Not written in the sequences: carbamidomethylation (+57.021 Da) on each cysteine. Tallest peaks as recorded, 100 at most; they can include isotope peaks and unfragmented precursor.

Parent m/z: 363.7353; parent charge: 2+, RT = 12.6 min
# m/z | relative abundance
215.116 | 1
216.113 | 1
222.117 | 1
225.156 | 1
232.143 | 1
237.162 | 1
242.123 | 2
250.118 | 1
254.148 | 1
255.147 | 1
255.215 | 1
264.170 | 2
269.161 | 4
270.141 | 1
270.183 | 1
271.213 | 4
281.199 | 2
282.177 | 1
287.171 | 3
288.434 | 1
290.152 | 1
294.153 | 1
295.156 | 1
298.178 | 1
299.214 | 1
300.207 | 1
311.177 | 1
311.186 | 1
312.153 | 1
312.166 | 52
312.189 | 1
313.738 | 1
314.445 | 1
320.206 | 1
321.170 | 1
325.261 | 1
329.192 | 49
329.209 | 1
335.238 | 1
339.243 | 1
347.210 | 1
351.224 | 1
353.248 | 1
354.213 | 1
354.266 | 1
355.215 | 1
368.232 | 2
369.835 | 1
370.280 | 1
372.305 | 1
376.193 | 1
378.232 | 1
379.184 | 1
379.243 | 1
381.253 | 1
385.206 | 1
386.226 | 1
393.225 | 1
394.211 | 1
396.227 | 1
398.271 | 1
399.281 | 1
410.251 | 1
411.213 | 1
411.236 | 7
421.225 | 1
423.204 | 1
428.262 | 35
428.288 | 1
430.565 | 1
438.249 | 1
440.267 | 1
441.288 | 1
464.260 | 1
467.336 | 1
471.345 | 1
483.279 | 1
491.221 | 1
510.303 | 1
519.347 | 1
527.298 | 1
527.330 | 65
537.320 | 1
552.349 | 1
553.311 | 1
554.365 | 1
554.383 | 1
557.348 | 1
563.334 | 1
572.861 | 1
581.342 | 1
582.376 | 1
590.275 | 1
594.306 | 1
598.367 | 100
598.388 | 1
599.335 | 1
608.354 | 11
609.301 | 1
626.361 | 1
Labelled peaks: 232.143 = y2 +GR, 329.192 = y3 +P, 428.262 = y4 +V, 527.330 = y5 +V, 264.170 = y5++, 598.367 = y6 +A, 398.271 = b4, 552.349 = b6 +PG, 215.116 = y2-NH3, 312.166 = y3-NH3, 410.251 = y4-H2O, 411.236 = y4-NH3, 510.303 = y5-NH3, 581.342 = y6-NH3, 281.199 = b3-H2O, 282.177 = b3-NH3, 381.253 = b4-NH3, 271.213 = a3, 370.280 = a4, 355.215 = prec-NH3++, 254.148 = int. VPG, 270.183 = int. AVV
Peptide: KAVVPGR (99%)
Modifications: none
Precursor mass error: +1.7 ppm
Backbone bonds with an ion: 6 of 6
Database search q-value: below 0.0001
Protein: ATP synthase subunit a (atpB, A0A0H3C557)
Order not shown by the fragments: none

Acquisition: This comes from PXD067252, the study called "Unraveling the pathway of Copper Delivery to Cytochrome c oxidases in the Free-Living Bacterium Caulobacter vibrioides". Sample origin: Caulobacter vibrioides NA1000. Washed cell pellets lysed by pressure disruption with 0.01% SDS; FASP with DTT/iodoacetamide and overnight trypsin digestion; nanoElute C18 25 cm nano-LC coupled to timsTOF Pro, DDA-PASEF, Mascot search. Sample conditions: strain: NA1000; material: whole cells. Digestion protease: trypsin. Spectrometer: timsTOF Pro.